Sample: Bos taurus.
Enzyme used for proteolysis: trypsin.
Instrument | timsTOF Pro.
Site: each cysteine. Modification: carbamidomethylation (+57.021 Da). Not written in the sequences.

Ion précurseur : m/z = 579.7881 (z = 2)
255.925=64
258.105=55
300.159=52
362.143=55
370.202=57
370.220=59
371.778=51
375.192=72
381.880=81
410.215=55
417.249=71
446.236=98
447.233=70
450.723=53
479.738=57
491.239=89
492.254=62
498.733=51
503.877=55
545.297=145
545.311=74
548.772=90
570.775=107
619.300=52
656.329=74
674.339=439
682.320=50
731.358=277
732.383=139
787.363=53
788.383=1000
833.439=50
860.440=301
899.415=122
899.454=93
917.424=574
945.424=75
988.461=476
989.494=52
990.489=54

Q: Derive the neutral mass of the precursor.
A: It comes to 1157.562 Da, via (m/z − 1.00728) × 2.

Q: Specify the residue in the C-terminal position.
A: R, that is, arginine.

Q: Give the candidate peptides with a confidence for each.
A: GLAEGGEVAEAR, 99%

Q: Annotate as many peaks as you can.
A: y(8) 788.383, y(9) 917.424, y(10) 988.461, y(6) 674.339, y(7) 731.358, y(9)-H2O 899.415, precursor-H2O^2 570.775, y(4) 446.236, y(5) 545.311, y(6)-H2O 656.329, y(3) 375.192, int AEG 258.105

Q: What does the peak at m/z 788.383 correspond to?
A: m/z 788.383 is labelled y(8), which refers to the last 8 residues (GGEVAEAR), charge 1+.

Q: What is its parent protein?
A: Cingulin (CGN, F1MYN2), residues 757 to 768.

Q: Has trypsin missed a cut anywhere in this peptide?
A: No site was missed.

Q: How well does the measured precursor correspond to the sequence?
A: The calculated m/z comes out at 579.7911, for an error of -5.2 ppm.